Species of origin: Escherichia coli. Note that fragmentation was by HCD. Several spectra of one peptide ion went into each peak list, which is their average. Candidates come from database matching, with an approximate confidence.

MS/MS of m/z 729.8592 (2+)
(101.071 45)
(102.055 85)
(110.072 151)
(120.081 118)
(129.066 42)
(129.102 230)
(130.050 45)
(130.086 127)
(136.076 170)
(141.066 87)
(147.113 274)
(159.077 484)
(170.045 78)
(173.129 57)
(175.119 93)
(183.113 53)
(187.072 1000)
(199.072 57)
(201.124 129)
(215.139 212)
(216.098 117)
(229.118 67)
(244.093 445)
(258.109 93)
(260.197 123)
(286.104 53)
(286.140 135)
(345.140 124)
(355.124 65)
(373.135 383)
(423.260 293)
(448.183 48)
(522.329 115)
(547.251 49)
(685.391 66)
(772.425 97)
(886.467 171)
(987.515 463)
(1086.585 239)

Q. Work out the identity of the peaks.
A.
147.113 y1
260.197 y2
423.260 y3
522.329 y4
685.391 y5
772.425 y6
886.467 y7
987.515 y8
1086.585 y9
187.072 b2
244.093 b3
373.135 b4
129.102 y1-H2O
130.086 y1-NH3
355.124 b4-H2O
159.077 a2
216.098 a3
345.140 a4
101.071 int. AG-CO
129.066 int. AG
173.129 int. VT-CO
183.113 int. VT-H2O
201.124 int. VT
229.118 int. EV
258.109 int. AGE
286.140 int. GEV
102.055 imm. E
136.076 imm. Y

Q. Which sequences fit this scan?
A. DAGEVTNSYVYIK
Assignment confidence: 0.99

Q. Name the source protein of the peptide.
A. Lipoprotein-releasing system transmembrane protein LolE (lolE, P75958), residues 240 to 252.